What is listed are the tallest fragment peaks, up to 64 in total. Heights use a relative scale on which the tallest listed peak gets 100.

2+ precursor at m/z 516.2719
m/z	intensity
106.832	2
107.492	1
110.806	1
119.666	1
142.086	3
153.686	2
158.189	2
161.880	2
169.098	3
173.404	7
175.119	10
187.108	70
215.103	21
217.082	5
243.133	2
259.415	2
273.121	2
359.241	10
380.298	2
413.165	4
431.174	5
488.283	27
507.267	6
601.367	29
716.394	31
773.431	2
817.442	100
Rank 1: DVTDIELAR, confident, 99%
Molecular formula: C43H74N12O17; Calculated mass: 1030.5295 Da; From protein: PhoH-like protein (ybeZ, A0A0D8FRR5); Residues: 112-120; Species: Ferrimicrobium acidiphilum; Precursor neutral mass: 1030.529 Da; Order taken from the database: D1-V2, L7-A8
Annotated peaks: 175.119 = y1, 187.108 = a2, 215.103 = b2, 217.082 = int TD, 243.133 = int IE, 359.241 = y3, 413.165 = b4-H2O, 431.174 = b4, 488.283 = y4, 507.267 = precursor-H2O++, 601.367 = y5, 716.394 = y6, 817.442 = y7

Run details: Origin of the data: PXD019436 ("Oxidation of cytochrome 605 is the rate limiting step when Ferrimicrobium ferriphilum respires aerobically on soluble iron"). The sample was sourced from Ferrimicrobium acidiphilum DSM 19497. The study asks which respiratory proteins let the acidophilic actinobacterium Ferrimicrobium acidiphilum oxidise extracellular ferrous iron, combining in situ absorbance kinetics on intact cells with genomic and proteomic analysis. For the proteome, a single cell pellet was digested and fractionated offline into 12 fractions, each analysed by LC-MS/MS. Digestion protease: trypsin. Measured on Orbitrap Fusion (HCD).